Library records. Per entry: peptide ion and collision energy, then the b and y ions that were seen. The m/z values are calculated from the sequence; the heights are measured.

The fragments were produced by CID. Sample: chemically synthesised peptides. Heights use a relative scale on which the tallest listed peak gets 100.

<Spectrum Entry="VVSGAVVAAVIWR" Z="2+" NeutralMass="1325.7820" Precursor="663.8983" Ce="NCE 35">
<MZ>814.493 715.425 644.388 573.351 474.282 361.198 966.598 853.514 754.446 513.303 612.372 913.562 1128.652 683.409 414.235 564.830 1152.678 1041.620 614.364 984.599 199.144 343.198 286.176 521.314 457.285 358.216 1227.721</MZ>
<intensity>100 85 79 67 63 63 57 56 56 50 45 45 43 39 33 20 14 10 9 7 4 2 2 2 2 1 1</intensity>
<label>"y7" "y6" "y5" "y4" "y3" "y2" "b11" "b10" "b9" "b6" "b7" "y8" "y11" "b8" "b5" "y11^2" "b12" "y10" "y12^2" "y9" "b2" "b4" "b3" "y10^2" "y8^2" "y6^2" "y12"</label>
</Spectrum>

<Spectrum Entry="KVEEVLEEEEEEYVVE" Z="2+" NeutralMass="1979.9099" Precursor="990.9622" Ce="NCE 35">
<MZ>867.901 917.436 818.367 1734.796 585.324 827.451 956.494 698.408 1635.727 1472.664 1085.536 1154.474 486.256 1283.516 1343.621 896.388 1214.579 1025.431 736.836 1396.600 767.346 509.261 346.197 357.213 672.314 638.303 1495.669 1624.711 1833.864 1753.754 1852.822 543.272</MZ>
<intensity>100 75 51 23 22 21 18 17 15 12 10 10 9 8 7 7 6 6 6 5 4 3 3 3 2 2 1 1 1 1 1 1</intensity>
<label>"b14^2" "b15^2" "b13^2" "b14" "b5" "b7" "b8" "b6" "b13" "b12" "b9" "y9" "b4" "y10" "b11" "y7" "b10" "y8" "b12^2" "y11" "y6" "y4" "y3" "b3" "b11^2" "y5" "y12" "y13" "b15" "y14" "y15" "b9^2"</label>
</Spectrum>

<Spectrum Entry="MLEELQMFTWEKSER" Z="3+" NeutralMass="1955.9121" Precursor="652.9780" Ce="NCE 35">
<MZ>856.901 913.443 792.380 727.858 671.316 607.287 245.132 541.767 468.233 616.301 503.217 374.174 417.709 744.360 783.870 391.194 875.400 1022.469 834.410 519.289 935.458 891.907 827.386 1082.526 1123.516 260.148 1438.638 304.162 1213.567 648.331 1341.626</MZ>
<intensity>100 23 20 12 9 5 5 3 2 2 2 2 1 1 1 1 1 1 1 1 1 1 1 1 1 1 1 1 1 1 1</intensity>
<label>"y13^2" "y14^2" "y12^2" "y11^2" "y10^2" "y9^2" "b2" "y8^2" "y7^2" "b5" "b4" "b3" "y6^2" "b6" "b12^2" "y3" "b7" "b8" "y6" "y4" "y7" "b14^2" "b13^2" "y8" "b9" "y4^2" "b11" "y2" "y9" "y5" "y10"</label>
</Spectrum>